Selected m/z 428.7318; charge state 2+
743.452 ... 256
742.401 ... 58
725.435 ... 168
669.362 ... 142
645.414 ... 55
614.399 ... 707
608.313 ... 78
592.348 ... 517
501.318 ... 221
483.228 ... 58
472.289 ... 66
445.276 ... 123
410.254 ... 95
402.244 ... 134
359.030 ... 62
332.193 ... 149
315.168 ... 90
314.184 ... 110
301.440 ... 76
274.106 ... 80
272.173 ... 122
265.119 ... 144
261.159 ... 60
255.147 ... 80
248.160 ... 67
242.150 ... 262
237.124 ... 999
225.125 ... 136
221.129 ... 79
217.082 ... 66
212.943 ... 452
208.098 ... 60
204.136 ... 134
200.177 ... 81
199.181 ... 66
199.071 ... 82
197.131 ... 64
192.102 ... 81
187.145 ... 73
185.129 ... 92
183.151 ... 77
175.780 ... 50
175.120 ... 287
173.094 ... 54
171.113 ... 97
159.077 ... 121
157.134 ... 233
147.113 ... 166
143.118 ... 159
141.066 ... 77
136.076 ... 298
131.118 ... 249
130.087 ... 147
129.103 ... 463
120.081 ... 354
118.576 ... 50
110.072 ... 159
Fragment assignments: 147.113 y_1; 204.136 y_2; 332.193 y_3; 445.276 y_4; 592.348 y_5; 265.119 b_2; 129.103 y_1-H2O; 130.087 y_1-NH3; 314.184 y_3-H2O; 315.168 y_3-NH3; 237.124 a_2; 120.081 imm F; 136.076 imm Y
Possible sequences:
- TYFLQGK: 99%
Molecular formula: C41H61N9O11 | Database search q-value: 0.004 | Protein match: Coatomer subunit beta' (copb2, Q6JWU7) | Measured neutral mass: 855.449 Da

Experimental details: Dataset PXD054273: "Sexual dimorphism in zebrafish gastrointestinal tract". Organism of origin: Danio rerio. Experimental condition: material: gastrointestinal tract. The protein sample was treated with trypsin for digestion. Setup: Q Exactive HF, HCD.